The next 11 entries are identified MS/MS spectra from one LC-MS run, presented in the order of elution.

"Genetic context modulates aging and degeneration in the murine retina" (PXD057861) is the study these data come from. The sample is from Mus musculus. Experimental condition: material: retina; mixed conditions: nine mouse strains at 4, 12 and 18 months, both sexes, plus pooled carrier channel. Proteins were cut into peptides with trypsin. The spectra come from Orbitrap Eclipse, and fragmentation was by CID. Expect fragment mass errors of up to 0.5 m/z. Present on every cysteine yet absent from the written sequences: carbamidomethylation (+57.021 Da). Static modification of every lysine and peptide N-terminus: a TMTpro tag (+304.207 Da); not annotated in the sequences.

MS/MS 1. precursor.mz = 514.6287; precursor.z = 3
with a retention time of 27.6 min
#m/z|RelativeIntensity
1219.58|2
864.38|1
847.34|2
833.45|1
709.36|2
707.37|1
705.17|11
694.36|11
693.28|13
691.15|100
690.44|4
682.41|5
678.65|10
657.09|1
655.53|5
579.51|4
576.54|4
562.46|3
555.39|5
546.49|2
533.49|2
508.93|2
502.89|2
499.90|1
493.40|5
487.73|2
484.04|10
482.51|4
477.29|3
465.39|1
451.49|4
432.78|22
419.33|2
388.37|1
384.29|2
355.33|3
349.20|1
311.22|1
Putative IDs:
1) CRQDVQK (prob. 99%)
Mods: only the fixed ones | Intensity explained: 18%
Peak labels:
451.49 y1
579.51 y2
678.65 y3
432.78 b4^2+
482.51 b5^2+
562.46 y2-17

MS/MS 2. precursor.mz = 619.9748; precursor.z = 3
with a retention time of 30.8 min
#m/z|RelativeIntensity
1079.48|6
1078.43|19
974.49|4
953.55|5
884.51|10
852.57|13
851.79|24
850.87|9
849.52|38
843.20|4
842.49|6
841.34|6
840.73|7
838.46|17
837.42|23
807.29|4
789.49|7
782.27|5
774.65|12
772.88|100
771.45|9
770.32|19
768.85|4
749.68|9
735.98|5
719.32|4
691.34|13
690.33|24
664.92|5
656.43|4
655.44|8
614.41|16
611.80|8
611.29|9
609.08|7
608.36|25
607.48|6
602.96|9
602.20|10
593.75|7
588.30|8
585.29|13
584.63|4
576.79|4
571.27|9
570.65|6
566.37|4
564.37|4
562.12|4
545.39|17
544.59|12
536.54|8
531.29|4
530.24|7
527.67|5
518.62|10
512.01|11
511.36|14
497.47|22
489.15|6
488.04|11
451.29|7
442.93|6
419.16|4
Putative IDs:
1) NVHDNHFCAVNAR (prob. 99%)
Mods: only the fixed ones | Intensity explained: 25%
Peak labels:
530.24 y5
690.33 y6
837.42 y7
974.49 y8
488.04 y8^2+
602.20 y10^2+
655.44 b3
770.32 b4
884.51 b5
511.36 b6^2+
585.29 b7^2+
664.92 b8^2+
842.49 b12^2+
656.43 b3 isotope
691.34 y6 isotope
771.45 b4 isotope

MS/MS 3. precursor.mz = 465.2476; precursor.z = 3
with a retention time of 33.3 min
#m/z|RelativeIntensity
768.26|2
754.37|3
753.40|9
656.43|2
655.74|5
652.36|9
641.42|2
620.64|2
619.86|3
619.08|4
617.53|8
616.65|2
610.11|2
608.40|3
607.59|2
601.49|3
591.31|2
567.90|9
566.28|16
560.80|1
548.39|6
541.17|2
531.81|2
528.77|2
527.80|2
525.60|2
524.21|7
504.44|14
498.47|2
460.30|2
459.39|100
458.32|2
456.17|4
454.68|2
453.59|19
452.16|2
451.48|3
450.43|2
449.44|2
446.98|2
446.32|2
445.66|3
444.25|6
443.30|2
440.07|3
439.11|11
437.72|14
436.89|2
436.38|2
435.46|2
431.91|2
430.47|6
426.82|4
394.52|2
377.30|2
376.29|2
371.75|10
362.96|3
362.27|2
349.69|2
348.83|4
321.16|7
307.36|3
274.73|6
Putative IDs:
1) AQHTQWYR (prob. 99%)
Mods: only the fixed ones | Intensity explained: 42%
Peak labels:
524.21 y3
652.36 y4
753.40 y5
504.44 b2
641.42 b3
371.75 b4^2+
459.39 prec-18^3+
754.37 y5 isotope

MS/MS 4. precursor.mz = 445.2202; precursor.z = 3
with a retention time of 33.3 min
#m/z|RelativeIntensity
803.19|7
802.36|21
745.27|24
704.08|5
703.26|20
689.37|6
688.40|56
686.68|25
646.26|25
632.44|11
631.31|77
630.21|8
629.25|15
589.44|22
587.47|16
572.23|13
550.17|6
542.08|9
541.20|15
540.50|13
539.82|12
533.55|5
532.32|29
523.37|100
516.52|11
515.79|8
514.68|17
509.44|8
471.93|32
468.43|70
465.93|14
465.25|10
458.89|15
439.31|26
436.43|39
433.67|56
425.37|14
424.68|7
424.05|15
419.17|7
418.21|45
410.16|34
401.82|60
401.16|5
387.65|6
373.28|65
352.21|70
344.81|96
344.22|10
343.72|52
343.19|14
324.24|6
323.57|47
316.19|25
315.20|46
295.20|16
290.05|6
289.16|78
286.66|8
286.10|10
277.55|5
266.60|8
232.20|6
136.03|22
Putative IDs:
1) YYGGGNEGGR (prob. 99%)
Mods: only the fixed ones | Intensity explained: 58%
Peak labels:
232.20 y2
289.16 y3
418.21 y4
532.32 y5
266.60 y5^2+
295.20 y6^2+
646.26 y7
323.57 y7^2+
703.26 y8
352.21 y8^2+
433.67 y9^2+
468.43 b1
631.31 b2
688.40 b3
745.27 b4
802.36 b5
401.82 b5^2+
458.89 b6^2+
523.37 b7^2+
401.16 y4-17
629.25 y7-17
424.68 y9-18^2+
439.31 prec-18^3+
136.03 imm. Y
419.17 y4 isotope
630.21 y7-17 isotope
632.44 b2 isotope
689.37 b3 isotope
704.08 y8 isotope
803.19 b5 isotope

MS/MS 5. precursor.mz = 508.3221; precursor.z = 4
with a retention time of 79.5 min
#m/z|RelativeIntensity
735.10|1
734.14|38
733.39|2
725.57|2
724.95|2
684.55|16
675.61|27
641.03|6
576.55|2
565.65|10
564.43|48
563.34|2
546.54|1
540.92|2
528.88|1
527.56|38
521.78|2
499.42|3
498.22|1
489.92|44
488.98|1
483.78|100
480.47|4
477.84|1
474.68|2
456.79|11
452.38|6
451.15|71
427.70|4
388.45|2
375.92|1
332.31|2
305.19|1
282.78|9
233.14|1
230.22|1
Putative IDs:
1) LKETAESVLK (prob. 99%)
Mods: only the fixed ones | Intensity explained: 47%
Peak labels:
451.15 y1
564.43 y2
282.78 y2^2+
576.55 b5^2+
641.03 b6^2+
684.55 b7^2+
734.14 b8^2+
733.39 y4-17
675.61 b7-18^2+

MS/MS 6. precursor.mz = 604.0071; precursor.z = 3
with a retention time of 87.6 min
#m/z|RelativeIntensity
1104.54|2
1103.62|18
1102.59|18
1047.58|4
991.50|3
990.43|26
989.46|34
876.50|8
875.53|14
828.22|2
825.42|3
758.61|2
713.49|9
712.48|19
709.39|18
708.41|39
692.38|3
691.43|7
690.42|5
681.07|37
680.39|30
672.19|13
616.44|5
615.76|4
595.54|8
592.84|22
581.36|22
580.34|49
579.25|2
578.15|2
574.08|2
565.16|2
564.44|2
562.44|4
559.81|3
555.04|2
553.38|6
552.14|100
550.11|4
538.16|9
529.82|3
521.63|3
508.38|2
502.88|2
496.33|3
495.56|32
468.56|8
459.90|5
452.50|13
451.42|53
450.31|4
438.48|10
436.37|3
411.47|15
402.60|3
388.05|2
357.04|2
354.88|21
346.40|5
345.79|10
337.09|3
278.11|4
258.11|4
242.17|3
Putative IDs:
1) MYLYNIQEK (prob. 99%)
Mods: only the fixed ones | Intensity explained: 69%
Peak labels:
451.42 y1
580.34 y2
708.41 y3
354.88 y3^2+
411.47 y4^2+
436.37 b1
712.48 b3
875.53 b4
438.48 b4^2+
989.46 b5
495.56 b5^2+
1102.59 b6
552.14 b6^2+
615.76 b7^2+
680.39 b8^2+
562.44 y2-18
690.42 y3-18
691.43 y3-17
452.50 y1 isotope
692.38 y3-17 isotope
709.39 y3 isotope
713.49 b3 isotope
876.50 b4 isotope
990.43 b5 isotope

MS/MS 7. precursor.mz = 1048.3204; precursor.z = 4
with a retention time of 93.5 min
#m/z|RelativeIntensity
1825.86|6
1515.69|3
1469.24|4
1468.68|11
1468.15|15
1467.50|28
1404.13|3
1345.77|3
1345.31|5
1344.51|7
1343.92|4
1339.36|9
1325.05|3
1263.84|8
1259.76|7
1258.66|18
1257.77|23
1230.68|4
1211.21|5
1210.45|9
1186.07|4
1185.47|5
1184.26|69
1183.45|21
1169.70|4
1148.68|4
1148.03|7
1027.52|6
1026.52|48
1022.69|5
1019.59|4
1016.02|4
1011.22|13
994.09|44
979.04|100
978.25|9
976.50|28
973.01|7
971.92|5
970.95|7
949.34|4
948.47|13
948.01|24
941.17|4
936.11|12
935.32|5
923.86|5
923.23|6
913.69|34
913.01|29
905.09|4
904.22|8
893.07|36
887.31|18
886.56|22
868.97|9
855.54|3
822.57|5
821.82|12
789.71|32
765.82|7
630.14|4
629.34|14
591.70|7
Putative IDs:
1) TAWLQGGLAHKPAPEEAPPDEEPPKEVLAEA (prob. 99%)
Mods: only the fixed ones | Intensity explained: 27%
Peak labels:
1257.77 y9
629.34 y9^2+
913.01 y14^2+
948.47 y15^2+
1210.45 y20^2+
1148.03 b16^2+
1183.45 b17^2+
789.71 b17^3+
821.82 b18^3+
1467.50 b22^2+
1011.22 b23^3+
886.56 b5-18 or b11^2+
1258.66 y9 isotope

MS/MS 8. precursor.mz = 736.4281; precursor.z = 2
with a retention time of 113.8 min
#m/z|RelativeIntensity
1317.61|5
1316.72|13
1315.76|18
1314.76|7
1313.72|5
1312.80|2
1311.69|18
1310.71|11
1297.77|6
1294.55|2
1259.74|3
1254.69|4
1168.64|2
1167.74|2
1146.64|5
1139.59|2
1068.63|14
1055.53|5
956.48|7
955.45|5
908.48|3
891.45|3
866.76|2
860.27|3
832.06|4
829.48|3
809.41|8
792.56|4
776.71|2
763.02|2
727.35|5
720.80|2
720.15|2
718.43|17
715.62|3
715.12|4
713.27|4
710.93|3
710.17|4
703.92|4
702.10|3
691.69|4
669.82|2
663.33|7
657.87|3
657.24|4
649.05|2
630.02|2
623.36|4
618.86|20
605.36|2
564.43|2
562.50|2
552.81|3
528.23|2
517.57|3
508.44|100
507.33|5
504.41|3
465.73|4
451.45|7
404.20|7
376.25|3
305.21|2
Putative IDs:
1) VLYEFVLER (prob. 90%)
Mods: only the fixed ones | Intensity explained: 16%
Peak labels:
663.33 y5
955.45 y7
1068.63 y8
404.20 b1
809.41 b4
956.48 b5
1055.53 b6
1168.64 b7
1297.77 b8
376.25 a1
727.35 prec-18^2+

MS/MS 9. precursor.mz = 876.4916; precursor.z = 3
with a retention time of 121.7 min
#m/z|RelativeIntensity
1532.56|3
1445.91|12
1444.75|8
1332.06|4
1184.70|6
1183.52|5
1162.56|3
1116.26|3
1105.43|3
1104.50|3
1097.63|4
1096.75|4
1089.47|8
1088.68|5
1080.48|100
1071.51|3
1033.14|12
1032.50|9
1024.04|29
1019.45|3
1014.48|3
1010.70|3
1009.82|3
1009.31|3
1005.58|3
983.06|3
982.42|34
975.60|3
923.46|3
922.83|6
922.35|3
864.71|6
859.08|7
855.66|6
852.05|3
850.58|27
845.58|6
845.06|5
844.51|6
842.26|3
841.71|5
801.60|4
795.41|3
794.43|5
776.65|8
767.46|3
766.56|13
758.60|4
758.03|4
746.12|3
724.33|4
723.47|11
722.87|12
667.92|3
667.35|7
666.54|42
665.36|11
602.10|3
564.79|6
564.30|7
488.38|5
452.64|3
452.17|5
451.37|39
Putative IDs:
1) AQLQVMENLISSSQETIK (prob. 99%)
Mods: only the fixed ones | Intensity explained: 55%
Peak labels:
451.37 y1
564.30 y2
665.36 y3
794.43 y4
1096.75 y7
1183.52 y8
844.51 b5
975.60 b6
1104.50 b7
666.54 b9^2+
1444.75 b10
722.87 b10^2+
766.56 b11^2+
982.42 b15^2+
1032.50 b16^2+
776.65 y4-18
1080.48 b17-18^2+
795.41 y4 isotope

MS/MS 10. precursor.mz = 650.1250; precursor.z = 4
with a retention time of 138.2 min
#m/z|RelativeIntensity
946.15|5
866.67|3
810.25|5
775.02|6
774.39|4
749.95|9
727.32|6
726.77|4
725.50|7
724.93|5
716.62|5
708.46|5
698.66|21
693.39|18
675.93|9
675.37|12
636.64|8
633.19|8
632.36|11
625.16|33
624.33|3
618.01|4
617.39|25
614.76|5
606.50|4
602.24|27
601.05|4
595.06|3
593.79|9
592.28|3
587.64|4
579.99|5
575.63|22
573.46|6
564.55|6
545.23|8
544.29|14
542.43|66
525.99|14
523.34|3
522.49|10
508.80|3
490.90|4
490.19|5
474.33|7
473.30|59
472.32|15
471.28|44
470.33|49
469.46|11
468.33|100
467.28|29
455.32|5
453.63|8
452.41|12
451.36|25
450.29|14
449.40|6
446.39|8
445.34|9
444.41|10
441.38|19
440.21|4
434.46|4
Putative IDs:
1) MTNTNLAVVFGPNLLWAK (prob. 90%)
Mods: only the fixed ones | Intensity explained: 13%
Peak labels:
451.36 y1
522.49 y2
708.46 y3
675.37 y9^2+
724.93 y10^2+
625.16 b9^2+
698.66 b10^2+
523.34 y2 isotope

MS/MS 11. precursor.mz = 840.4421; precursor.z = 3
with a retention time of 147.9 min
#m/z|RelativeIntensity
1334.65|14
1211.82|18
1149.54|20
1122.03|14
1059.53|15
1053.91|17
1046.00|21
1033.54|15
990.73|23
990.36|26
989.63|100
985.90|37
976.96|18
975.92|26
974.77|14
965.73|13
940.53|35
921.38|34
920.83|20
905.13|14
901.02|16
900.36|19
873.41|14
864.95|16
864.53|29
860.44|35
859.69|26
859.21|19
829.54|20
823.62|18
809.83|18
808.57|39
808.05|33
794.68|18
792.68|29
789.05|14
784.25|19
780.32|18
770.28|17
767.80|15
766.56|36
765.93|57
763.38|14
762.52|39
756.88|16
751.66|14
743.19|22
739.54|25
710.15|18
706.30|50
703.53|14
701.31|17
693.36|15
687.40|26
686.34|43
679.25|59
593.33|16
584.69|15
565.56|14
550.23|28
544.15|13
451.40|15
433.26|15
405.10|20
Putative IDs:
1) VDNELNPVWNEILEFDLR (prob. 90%)
Mods: only the fixed ones | Intensity explained: 35%
Peak labels:
550.23 y4
679.25 y5
792.68 y6
1334.65 y10
765.93 y12^2+
762.52 b4
989.63 b6
686.34 b9^2+
808.05 b11^2+
864.53 b12^2+
921.38 b13^2+
985.90 b14^2+
1059.53 b15^2+
763.38 b4 isotope